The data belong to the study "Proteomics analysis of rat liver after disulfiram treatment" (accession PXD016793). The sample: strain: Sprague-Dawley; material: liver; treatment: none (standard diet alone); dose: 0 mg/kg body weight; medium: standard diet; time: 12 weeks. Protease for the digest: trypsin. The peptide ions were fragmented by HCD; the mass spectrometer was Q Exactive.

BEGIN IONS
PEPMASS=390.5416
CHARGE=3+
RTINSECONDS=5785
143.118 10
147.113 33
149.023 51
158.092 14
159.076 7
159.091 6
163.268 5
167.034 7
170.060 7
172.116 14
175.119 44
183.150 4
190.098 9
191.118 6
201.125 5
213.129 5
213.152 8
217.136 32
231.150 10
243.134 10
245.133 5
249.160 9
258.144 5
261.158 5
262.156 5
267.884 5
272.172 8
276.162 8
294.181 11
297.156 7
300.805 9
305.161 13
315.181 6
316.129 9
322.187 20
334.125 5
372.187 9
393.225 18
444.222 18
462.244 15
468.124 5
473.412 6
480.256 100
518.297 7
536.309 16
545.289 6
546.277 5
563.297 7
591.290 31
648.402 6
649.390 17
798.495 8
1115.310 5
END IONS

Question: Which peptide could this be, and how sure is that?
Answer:
- KWEFVSAFR: 99%

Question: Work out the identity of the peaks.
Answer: {"158.092": "b2^2", "159.076": "internal-SA", "159.091": "W immonium", "175.119": "y1", "258.144": "internal-VSA", "305.161": "y2-17", "315.181": "b2", "316.129": "internal-WE", "322.187": "y2", "393.225": "y3", "444.222": "b3", "462.244": "y4-18", "480.256": "y4", "563.297": "a4", "591.290": "b4"}

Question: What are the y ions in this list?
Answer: y1, y2, y3 and y4.

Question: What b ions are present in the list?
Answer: b2, b3 and b4.

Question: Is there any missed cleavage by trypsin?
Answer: 1, C-terminal to K1.